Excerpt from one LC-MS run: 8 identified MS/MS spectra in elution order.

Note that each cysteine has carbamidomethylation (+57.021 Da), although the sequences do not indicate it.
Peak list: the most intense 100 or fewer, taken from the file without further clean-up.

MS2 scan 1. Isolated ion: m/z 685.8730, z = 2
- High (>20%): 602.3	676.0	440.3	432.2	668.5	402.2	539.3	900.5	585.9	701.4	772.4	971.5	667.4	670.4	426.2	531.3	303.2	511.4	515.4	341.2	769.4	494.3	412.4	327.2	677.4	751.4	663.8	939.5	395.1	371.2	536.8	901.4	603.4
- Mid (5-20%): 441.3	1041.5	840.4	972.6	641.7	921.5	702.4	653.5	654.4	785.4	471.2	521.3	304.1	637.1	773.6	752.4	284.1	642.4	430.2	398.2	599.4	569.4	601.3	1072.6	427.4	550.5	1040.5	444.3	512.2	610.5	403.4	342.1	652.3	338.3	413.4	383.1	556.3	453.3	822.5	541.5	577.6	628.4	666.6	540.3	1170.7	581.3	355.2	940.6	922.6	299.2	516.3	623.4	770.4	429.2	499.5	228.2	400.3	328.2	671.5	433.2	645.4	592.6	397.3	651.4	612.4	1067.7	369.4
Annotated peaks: 304.1 y(2), 400.3 b(4), 432.2 y(3), 433.2 y(3) iso1, 453.3 b(5)-H2O, 471.2 b(5), 531.3 y(4), 550.5 y(10)++, 581.3 b(6)-H2O, 585.9 y(11)++, 602.3 y(5), 603.4 y(5) iso1, 652.3 b(7)-H2O, 670.4 b(7), 671.5 b(7) iso1, 701.4 y(6), 702.4 y(6) iso1, 751.4 b(8)-H2O, 769.4 b(8), 770.4 b(8) iso1, 772.4 y(7), 773.6 y(7) iso1, 822.5 b(9)-H2O, 840.4 b(9), 900.5 y(8), 901.4 y(8) iso1, 921.5 b(10)-H2O, 922.6 b(10)-H2O iso1, 939.5 b(10), 940.6 b(10) iso1, 971.5 y(9), 972.6 y(9) iso1, 1067.7 b(11), 1170.7 y(11)
Candidate: TVAQAQAVAVQER
Estimated confidence: 99%
Cleavages seen: 10 of 12
Protein's organism: Myxococcus xanthus
Specificity: one end was not made by the enzyme

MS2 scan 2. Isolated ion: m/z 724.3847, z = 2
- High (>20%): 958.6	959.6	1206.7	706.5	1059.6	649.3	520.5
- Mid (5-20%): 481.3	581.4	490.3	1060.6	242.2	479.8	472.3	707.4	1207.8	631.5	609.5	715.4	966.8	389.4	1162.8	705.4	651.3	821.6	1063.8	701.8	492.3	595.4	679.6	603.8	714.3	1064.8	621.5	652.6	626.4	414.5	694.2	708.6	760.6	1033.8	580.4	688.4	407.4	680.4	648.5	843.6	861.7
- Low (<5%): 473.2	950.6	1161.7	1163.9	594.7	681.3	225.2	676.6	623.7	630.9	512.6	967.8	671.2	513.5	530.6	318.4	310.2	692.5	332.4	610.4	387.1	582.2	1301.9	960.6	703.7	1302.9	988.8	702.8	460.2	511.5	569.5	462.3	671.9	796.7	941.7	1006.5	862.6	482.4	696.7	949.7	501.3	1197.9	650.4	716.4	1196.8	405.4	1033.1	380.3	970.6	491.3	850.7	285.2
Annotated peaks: 225.2 b(2)-NH3, 242.2 b(2), 389.4 b(3), 462.3 a(4), 472.3 b(4)-H2O, 473.2 b(4)-H2O iso1, 479.8 y(10)++, 490.3 b(4), 491.3 b(4) iso1, 688.4 b(6), 715.4 precursor-H2O++, 760.6 y(8), 843.6 y(9)-H2O, 958.6 y(10), 959.6 y(10) iso1, 970.6 b(10)-H2O, 1059.6 y(11), 1060.6 y(11) iso1, 1206.7 y(12), 1207.8 y(12) iso1
Candidate: LQFTPTGGSVQGQK
Estimated confidence: 99%
Cleavages seen: 4 of 13
Protein's organism: Myxococcus xanthus
Specificity: one end was not made by the enzyme

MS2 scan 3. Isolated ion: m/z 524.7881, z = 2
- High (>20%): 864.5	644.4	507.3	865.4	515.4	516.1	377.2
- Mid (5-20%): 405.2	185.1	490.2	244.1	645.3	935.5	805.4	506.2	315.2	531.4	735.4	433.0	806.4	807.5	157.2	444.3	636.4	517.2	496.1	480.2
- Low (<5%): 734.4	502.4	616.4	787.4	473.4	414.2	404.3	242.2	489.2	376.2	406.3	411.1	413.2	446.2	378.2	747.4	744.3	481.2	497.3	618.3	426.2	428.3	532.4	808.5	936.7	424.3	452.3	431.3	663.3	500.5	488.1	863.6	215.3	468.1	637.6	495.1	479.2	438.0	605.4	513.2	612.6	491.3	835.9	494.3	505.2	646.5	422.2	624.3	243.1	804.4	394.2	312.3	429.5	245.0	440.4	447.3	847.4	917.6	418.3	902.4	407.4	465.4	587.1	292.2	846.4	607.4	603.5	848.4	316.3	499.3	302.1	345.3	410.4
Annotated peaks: 157.2 a(2), 185.1 b(2), 242.2 b(3), 244.1 y(2), 315.2 y(3), 377.2 a(4), 405.2 b(4), 406.3 b(4) iso1, 426.2 y(4)-H2O, 444.3 y(4), 531.4 y(5), 532.4 y(5) iso1, 605.4 b(6), 644.4 y(6), 645.3 y(6) iso1, 734.4 b(7), 787.4 b(8)-H2O, 805.4 b(8), 846.4 y(8)-H2O, 847.4 y(8)-NH3, 864.5 y(8), 865.4 y(8) iso1, 902.4 b(9), 935.5 y(9), 936.7 y(9) iso1
Candidate: LAGYLSEAPK
Estimated confidence: 99%
Cleavages seen: 9 of 9
Protein's organism: Myxococcus xanthus
Specificity: one end was not made by the enzyme

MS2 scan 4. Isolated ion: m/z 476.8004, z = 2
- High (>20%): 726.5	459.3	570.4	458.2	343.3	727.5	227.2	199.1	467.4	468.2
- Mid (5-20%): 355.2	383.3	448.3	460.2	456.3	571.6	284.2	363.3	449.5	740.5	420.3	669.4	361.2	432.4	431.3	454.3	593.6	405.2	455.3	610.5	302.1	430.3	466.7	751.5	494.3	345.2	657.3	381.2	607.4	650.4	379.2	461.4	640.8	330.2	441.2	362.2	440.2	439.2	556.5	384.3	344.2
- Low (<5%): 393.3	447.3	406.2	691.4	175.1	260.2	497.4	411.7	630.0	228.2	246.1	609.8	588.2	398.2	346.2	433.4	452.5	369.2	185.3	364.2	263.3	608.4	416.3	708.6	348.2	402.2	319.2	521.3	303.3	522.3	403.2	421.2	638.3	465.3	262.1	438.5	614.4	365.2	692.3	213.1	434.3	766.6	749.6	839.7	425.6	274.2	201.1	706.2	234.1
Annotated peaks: 175.1 y(1), 199.1 a(2), 227.2 b(2), 246.1 y(2), 284.2 b(3), 343.3 y(3), 383.3 b(4), 384.3 b(4) iso1, 420.3 y(8)++, 439.2 y(4)-NH3, 456.3 y(4), 497.4 b(5), 570.4 y(5), 571.6 y(5) iso1, 669.4 y(6), 726.5 y(7), 727.5 y(7) iso1
Candidate: LLGVNLPAR
Estimated confidence: 99%
Cleavages seen: 8 of 8
Protein's organism: Myxococcus xanthus
Specificity: one end was not made by the enzyme

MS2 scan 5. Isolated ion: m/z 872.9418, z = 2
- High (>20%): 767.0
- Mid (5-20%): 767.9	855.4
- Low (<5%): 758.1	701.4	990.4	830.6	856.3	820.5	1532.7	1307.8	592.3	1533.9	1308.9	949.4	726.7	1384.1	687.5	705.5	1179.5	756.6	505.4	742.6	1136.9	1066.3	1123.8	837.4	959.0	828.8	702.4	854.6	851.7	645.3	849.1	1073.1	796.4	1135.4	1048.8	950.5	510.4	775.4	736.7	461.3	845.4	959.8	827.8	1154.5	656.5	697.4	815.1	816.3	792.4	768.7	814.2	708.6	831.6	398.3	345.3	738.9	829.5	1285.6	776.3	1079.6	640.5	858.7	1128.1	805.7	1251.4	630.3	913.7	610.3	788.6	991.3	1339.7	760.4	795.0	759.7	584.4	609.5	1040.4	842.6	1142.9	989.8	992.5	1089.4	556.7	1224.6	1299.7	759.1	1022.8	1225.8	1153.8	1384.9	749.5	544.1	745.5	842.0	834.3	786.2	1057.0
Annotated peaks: 758.1 y(14)-H2O++, 767.0 y(14)++
Candidate: LVPQGDSVEDIMVQSK
Estimated confidence: 90%
Cleavages seen: 1 of 15
Protein's organism: Myxococcus xanthus
Specificity: one end was not made by the enzyme

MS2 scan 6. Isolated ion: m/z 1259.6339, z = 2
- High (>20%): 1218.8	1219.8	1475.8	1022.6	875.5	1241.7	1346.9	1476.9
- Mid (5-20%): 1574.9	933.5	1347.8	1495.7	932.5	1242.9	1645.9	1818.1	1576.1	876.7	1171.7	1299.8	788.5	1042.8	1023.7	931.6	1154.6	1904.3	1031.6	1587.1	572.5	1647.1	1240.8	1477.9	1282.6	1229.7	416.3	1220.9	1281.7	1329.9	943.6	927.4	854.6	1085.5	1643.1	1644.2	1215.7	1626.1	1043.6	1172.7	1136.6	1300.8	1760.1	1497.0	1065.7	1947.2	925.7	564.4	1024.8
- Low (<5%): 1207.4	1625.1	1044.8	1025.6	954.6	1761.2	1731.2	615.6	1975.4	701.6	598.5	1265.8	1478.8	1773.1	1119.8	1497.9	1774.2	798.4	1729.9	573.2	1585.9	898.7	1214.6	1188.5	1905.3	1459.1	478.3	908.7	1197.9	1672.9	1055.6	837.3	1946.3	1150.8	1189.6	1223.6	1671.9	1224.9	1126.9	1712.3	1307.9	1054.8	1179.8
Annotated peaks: 416.3 y(4), 572.5 y(6), 788.5 y(8), 854.6 b(9)-H2O, 875.5 y(9), 876.7 y(9) iso1, 943.6 b(10), 1022.6 y(10), 1023.7 y(10) iso1, 1042.8 b(11), 1043.6 b(11) iso1, 1154.6 b(12)-NH3, 1171.7 b(12), 1172.7 b(12) iso1, 1218.8 y(12), 1219.8 y(12) iso1, 1281.7 b(13)-H2O, 1282.6 b(13)-NH3, 1299.8 b(13), 1300.8 b(13) iso1, 1346.9 y(13), 1347.8 y(13) iso1, 1475.8 y(14), 1476.9 y(14) iso1, 1495.7 b(15), 1574.9 y(15), 1576.1 y(15) iso1, 1645.9 y(16), 1647.1 y(16) iso1, 1729.9 b(17), 1760.1 y(17), 1761.2 y(17) iso1
Candidate: VQTVDASGNAVEQPVFSSEGVGALR isolated at M+1
Estimated confidence: 99%
Cleavages seen: 11 of 24
Protein's organism: Myxococcus xanthus

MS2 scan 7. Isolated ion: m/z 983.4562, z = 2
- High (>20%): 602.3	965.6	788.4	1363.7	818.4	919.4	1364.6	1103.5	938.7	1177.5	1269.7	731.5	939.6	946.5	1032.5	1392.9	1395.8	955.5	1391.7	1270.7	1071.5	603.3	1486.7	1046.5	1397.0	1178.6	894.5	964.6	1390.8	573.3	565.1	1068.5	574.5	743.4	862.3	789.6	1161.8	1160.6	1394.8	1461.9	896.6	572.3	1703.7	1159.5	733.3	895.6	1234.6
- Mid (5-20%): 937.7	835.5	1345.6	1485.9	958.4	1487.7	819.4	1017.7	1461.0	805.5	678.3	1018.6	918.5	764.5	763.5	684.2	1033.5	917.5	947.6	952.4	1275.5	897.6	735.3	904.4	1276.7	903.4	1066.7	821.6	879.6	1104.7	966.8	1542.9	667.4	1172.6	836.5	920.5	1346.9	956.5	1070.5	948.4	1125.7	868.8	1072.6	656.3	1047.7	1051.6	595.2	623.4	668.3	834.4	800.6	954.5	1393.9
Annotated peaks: 602.3 y(5), 603.3 y(5) iso1, 731.5 y(6), 735.3 a(7), 763.5 b(7), 788.4 y(7), 834.4 a(8), 862.3 b(8), 919.4 y(8), 920.5 y(8) iso1, 1032.5 y(9), 1033.5 y(9) iso1, 1046.5 b(10), 1047.7 b(10) iso1, 1103.5 y(10), 1104.7 y(10) iso1, 1159.5 b(11)-H2O, 1177.5 b(11), 1178.6 b(11) iso1, 1234.6 b(12), 1345.6 b(13)-H2O, 1363.7 b(13), 1364.6 b(13) iso1, 1703.7 b(16)
Candidate: AADTFEQVALMGEPGWSR isolated at M+1
Estimated confidence: 90%
Cleavages seen: 8 of 17
Protein's organism: Myxococcus xanthus

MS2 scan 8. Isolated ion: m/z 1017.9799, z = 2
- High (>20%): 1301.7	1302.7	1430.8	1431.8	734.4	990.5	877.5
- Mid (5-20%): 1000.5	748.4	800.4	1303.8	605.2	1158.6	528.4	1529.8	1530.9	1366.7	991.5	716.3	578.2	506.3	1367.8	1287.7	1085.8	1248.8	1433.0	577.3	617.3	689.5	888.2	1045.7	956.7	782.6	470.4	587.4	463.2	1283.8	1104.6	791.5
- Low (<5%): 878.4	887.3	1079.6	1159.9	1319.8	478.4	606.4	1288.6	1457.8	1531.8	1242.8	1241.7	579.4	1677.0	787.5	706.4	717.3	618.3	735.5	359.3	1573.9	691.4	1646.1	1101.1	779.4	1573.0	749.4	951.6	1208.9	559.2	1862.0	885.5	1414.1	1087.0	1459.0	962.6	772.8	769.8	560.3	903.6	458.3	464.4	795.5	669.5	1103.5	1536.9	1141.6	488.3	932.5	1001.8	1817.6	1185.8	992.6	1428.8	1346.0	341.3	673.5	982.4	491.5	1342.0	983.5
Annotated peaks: 359.3 b(3), 463.2 y(4), 488.3 b(4)-H2O, 506.3 b(4), 577.3 a(5), 578.2 y(5), 587.4 b(5)-H2O, 605.2 b(5), 606.4 b(5) iso1, 691.4 y(6), 706.4 a(6), 716.3 b(6)-H2O, 734.4 b(6), 735.5 b(6) iso1, 748.4 y(7), 749.4 y(7) iso1, 877.5 y(8), 878.4 y(8) iso1, 932.5 b(8), 990.5 y(9), 991.5 y(9) iso1, 1103.5 y(10), 1141.6 b(10)-NH3, 1158.6 b(10), 1287.7 b(11), 1288.6 b(11) iso1, 1301.7 y(12), 1302.7 y(12) iso1, 1430.8 y(13), 1431.8 y(13) iso1, 1457.8 b(13), 1529.8 y(14), 1530.9 y(14) iso1, 1677.0 y(15)
Candidate: N[Deamidated]GWFVEPTLIEGLDAGCR
Estimated confidence: 95%
Cleavages seen: 11 of 17
Protein's organism: Myxococcus xanthus

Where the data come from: The sample comes from Myxococcus xanthus DK 1622. Experimental condition: strain: DK1622; material: colony cells from interaction zone; medium: CTT agar (1.5%); pairing: wild type with wild type (non-boundary); genotype: wild type. For digestion, trypsin was used. Tandem mass spectra were obtained on LTQ Orbitrap Velos by means of CID fragmentation. MS2 resolution: low (0.5 m/z tolerance).